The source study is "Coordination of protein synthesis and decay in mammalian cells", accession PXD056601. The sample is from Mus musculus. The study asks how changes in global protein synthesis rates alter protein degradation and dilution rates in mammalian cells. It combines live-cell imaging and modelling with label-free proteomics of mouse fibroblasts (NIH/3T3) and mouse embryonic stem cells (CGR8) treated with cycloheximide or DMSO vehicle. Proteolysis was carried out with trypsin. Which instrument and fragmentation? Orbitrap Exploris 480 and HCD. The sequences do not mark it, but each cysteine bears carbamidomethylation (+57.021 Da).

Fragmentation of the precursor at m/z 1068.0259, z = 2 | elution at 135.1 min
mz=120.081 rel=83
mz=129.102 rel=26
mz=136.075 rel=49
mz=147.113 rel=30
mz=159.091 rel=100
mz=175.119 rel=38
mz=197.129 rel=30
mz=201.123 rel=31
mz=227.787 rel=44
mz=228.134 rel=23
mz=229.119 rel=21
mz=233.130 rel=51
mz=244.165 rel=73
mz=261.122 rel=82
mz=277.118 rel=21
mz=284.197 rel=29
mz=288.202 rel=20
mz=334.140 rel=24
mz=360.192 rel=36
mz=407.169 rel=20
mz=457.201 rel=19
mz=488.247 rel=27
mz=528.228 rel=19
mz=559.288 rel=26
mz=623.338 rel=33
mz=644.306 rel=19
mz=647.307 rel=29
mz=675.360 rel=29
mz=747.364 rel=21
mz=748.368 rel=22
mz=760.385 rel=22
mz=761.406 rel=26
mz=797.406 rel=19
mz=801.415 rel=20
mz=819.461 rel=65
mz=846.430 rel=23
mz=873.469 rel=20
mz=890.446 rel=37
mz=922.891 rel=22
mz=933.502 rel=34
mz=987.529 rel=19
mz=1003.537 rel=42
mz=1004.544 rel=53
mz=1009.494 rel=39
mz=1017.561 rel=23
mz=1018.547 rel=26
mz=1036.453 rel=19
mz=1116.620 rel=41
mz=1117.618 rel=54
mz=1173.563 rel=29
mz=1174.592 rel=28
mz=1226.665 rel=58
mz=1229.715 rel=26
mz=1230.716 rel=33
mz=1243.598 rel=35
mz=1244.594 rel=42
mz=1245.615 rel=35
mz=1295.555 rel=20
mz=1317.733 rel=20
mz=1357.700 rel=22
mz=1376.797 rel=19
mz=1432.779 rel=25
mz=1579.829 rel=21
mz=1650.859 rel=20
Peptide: VEDNDGEFLLIEAADFLPK
How sure: confident, 99%
Modifications: none
Intensity explained: 30%
Backbone bonds with an ion: 9 of 18
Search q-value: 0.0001
Protein: Protein ecdysoneless homolog (Ecd, Q9CS74)
Residues: 109-127
Organism: Mus musculus
Fragment annotation: 120.081 is imm. F | 244.165 is y2 | 1117.618 is y10 iso1 | 1003.537 is y9 | 1116.620 is y10 | 1009.494 is y18-H2O²⁺ | 890.446 is y8 | 1245.615 is b11 | 1230.716 is y11 iso1 | 201.123 is a2 | 147.113 is y1 | 761.406 is y7 | 129.102 is y1-H2O | 1229.715 is y11 | 334.140 is internal-GEF | 229.119 is b2 | 1376.797 is y12